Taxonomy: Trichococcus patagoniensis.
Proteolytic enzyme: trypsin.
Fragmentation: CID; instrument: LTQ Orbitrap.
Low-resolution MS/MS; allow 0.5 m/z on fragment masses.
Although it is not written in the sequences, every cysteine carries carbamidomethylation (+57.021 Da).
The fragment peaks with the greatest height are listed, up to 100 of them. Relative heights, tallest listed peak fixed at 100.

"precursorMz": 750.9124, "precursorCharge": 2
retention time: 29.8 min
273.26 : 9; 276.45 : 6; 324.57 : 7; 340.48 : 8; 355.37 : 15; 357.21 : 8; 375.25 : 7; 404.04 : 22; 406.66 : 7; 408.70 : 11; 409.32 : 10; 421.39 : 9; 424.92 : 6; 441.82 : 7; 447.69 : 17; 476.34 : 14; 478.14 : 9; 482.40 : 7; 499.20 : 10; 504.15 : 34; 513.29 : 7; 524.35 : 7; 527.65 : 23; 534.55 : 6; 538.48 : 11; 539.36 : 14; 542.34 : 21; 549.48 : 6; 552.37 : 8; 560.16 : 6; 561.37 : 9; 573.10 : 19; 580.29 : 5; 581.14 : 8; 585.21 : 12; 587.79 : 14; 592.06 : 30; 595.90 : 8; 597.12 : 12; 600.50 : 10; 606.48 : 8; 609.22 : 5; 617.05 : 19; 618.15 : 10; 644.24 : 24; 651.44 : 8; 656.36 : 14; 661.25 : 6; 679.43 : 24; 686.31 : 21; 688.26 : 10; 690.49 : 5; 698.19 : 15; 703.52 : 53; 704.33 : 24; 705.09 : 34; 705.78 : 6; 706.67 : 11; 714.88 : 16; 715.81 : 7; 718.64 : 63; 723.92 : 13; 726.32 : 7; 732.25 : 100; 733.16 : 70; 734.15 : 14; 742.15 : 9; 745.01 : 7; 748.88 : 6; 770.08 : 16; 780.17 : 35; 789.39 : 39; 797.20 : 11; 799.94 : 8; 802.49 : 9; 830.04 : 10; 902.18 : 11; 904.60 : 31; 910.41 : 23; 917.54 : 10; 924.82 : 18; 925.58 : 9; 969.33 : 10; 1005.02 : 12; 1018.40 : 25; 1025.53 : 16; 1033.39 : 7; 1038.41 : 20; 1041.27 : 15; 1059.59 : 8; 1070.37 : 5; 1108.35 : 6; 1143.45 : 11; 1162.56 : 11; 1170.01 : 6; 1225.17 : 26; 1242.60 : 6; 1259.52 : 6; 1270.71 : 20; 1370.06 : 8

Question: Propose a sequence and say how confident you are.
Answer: LQQLNAELDTVTR (0.90)

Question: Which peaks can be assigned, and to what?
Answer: 375.25: y_3 | 476.34: y_4 | 704.33: y_6 | 904.60: y_8 | 1018.40: y_9 | 1259.52: y_11 | 597.12: b_5 | 797.20: b_7 | 910.41: b_8 | 1025.53: b_9 | 357.21: y_3-H2O | 686.31: y_6-H2O | 1242.60: y_11-NH3 | 580.29: b_5-NH3

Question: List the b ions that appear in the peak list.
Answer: b5, b7, b8 and b9.

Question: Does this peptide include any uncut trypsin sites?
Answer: Missed sites: 0.

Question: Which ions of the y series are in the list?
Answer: y3, y4, y6, y8, y9 and y11.